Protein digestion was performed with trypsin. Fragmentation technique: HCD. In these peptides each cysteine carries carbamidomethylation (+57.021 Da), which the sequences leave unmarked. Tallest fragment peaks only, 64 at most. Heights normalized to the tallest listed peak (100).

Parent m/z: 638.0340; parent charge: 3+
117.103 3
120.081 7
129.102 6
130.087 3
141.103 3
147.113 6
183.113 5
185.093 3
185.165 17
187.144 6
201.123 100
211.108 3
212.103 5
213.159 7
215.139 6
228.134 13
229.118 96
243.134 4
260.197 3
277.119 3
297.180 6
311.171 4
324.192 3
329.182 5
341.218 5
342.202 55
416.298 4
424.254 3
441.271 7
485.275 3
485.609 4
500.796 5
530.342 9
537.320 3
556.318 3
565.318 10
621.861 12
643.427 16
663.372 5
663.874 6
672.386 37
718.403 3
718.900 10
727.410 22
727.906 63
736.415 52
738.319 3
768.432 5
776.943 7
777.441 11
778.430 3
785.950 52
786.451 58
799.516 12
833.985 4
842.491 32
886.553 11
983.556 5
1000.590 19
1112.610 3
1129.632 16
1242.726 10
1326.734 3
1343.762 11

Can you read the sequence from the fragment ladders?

The precursor's neutral mass is 1911.080 Da, given m/z 638.0340 and charge 3+.

Beginning at water plus a proton (19.018), read the y ions from the C-terminus:
y1 147.113: +128.095 = K
y2 260.197: +113.084 = L/I
y3 416.298: +156.101 = R
y4 530.342: +114.044 = N
y5 643.427: +113.085 = L/I
y 799.516: +156.089 = possibly R, or G + V (order not shown)
y 886.553: +87.037 = S
y 1000.590: +114.037 = N
y 1129.632: +129.042 = E
y 1242.726: +113.094 = L/I
y 1343.762: +101.036 = T
Remaining mass between the last y ion and MH+: 568.33 = a gap, left open

Start at 1.007 (a proton) and follow the b series from the N-terminus:
b2 229.118: +228.111 = possibly D + L/I, or E + V, or M + P (order not shown)
b3 342.202: +113.084 = L/I
b4 441.271: +99.069 = V

b 441.271 plus y 1343.762 differs from the neutral mass plus two protons by 128.06 = Q

Result: [228.111]LVQTLENS[156.089]LNRLK, incomplete where a mass is shown. L is written for L/I.

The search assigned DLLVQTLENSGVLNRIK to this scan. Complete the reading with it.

Gap 228.111 -> DL (228.111)
Gap 156.089 -> GV (156.090)
The peptide's calculated mass is 1911.079 Da.

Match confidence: 0.99
Annotated peaks:
- 147.11: y1
- 260.20: y2
- 416.30: y3
- 530.34: y4
- 643.43: y5
- 799.52: y7
- 886.55: y8
- 1000.59: y9
- 500.80: y9²⁺
- 1129.63: y10
- 565.32: y10²⁺
- 1242.73: y11
- 621.86: y11²⁺
- 1343.76: y12
- 672.39: y12²⁺
- 736.42: y13²⁺
- 785.95: y14²⁺
- 842.49: y15²⁺
- 229.12: b2
- 342.20: b3
- 441.27: b4
- 129.10: y1-H2O
- 130.09: y1-NH3
- 983.56: y9-NH3
- 1112.61: y10-NH3
- 556.32: y10-H2O²⁺
- 1326.73: y12-NH3
- 663.87: y12-NH3²⁺
- 727.41: y13-H2O²⁺
- 727.91: y13-NH3²⁺
- 776.94: y14-H2O²⁺
- 777.44: y14-NH3²⁺
- 833.99: y15-NH3²⁺
- 211.11: b2-H2O
- 324.19: b3-H2O
- 201.12: a2
- 185.17: int. LV-CO
- 187.14: int. TL-CO
- 213.16: int. LV
- 215.14: int. TL
- 228.13: int. VQ
- 243.13: int. LE
- 311.17: int. VQT-H2O
- 329.18: int. VQT
- 341.22: int. LVQ
- 786.45: y14²⁺+i